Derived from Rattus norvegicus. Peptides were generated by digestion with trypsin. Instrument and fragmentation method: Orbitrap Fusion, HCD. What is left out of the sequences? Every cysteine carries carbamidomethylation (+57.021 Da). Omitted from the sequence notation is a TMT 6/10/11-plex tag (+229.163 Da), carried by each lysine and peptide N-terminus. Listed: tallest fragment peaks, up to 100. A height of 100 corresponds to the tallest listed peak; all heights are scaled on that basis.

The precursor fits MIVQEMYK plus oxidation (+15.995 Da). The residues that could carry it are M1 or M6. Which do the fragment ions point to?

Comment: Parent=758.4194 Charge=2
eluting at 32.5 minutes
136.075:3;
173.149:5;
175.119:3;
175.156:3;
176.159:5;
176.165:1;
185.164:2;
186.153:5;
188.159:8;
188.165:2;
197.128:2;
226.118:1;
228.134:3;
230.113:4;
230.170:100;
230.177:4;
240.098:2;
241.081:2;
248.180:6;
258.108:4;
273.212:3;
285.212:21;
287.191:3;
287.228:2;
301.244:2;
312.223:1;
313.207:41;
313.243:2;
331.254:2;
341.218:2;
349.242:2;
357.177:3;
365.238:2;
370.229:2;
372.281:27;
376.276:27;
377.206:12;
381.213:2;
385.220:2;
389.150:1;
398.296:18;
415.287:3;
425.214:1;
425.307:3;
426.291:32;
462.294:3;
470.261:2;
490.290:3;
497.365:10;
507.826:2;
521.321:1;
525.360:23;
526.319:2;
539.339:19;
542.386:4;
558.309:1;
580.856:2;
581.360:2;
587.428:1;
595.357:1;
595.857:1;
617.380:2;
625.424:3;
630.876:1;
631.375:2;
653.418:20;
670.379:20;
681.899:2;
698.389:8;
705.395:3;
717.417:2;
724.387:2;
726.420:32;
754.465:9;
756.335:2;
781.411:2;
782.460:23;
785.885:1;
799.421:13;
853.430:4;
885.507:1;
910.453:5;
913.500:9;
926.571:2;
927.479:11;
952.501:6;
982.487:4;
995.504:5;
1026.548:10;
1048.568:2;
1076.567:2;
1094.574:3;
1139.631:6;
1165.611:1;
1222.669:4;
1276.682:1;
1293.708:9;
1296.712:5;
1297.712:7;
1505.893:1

A modification at M1 accounts for b1+ at 377.206, y3+ at 670.379 and y4+ at 799.421, whereas one at M6 does not. The residue carrying it is M1: M[Oxidation]IVQEMYK.

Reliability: 99%
Annotated peaks: 136.075 is imm. Y, 230.170 is intact tag, 376.276 is y1+, 377.206 is b1+, 426.291 is b2-CH4SO+, 462.294 is a2+, 490.290 is b2+, 525.360 is b3-CH4SO+, 539.339 is y2+, 653.418 is b4-CH4SO+, 670.379 is y3+, 717.417 is b4+, 726.420 is precursor-CH4SO++, 781.411 is y4-H2O+, 782.460 is b5-CH4SO+, 799.421 is y4+, 910.453 is y5-NH3+, 913.500 is b6-CH4SO+, 927.479 is y5+, 1026.548 is y6+, 1076.567 is b7-CH4SO+, 1139.631 is y7+